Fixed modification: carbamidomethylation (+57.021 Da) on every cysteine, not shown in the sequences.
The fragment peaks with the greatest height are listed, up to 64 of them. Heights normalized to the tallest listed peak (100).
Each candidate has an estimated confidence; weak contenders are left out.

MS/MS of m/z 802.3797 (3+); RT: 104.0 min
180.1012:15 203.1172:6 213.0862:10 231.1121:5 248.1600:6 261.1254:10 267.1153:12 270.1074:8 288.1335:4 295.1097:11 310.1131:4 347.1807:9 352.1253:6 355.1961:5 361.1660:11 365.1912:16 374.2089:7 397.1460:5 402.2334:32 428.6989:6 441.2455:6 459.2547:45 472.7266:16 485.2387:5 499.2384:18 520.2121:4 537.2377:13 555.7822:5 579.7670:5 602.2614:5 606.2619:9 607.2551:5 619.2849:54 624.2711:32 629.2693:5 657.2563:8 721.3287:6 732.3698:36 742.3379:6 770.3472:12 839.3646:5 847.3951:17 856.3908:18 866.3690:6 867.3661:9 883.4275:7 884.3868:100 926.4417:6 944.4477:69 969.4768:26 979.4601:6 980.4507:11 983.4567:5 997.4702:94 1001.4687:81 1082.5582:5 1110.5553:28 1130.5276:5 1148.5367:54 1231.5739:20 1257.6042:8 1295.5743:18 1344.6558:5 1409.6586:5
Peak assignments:
ion	m/z
internal-PD	213.0862
y(2)+	248.1600
internal-IM(ox)	261.1254
internal-M(ox)F-CO	267.1153
internal-GPD	270.1074
internal-M(ox)F	295.1097
internal-HGD	310.1131
b(3)-H2O+	347.1807
b(7)++	361.1660
b(3)+	365.1912
internal-PYL	374.2089
internal-HGDS	397.1460
y(4)+	402.2334
y(5)-H2O+	441.2455
y(5)+	459.2547
y(9)++	472.7266
b(9)++	499.2384
b(5)-NH3+	520.2121
b(5)+	537.2377
b(10)++	555.7822
y(6)-NH3+	602.2614
b(6)-H2O+	606.2619
y(6)+	619.2849
b(6)+	624.2711
b(7)+	721.3287
y(7)+	732.3698
y(8)+	847.3951
a(8)+	856.3908
b(8)-H2O+	866.3690
b(8)-NH3+	867.3661
b(8)+	884.3868
y(9)-H2O+	926.4417
y(9)+	944.4477
a(9)+	969.4768
b(9)-H2O+	979.4601
b(9)-NH3+	980.4507
y(10)-H2O+	983.4567
b(9)+	997.4702
y(10)+	1001.4687
a(10)+	1082.5582
b(10)+	1110.5553
y(11)-H2O+	1130.5276
y(11)+	1148.5367
y(12)-CH4SO+	1231.5739
y(12)+	1295.5743
y(13)-CH4SO+	1344.6558
Plausible peptides:
1. NLHGDSPYLIM(ox)FGPDICGPGTK [0.99]
Calculated monoisotopic mass: 2404.1192 Da
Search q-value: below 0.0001

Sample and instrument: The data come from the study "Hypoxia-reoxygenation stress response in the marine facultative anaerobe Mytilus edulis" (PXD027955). The material is from Mytilus edulis. Sample conditions: material: digestive gland mitochondria; extract: phosphoprotein enrichment; treatment: hypoxia-reoxygenation (10 min anoxia, 15 min reoxygenation). Protease used: trypsin. The instrument was Q Exactive.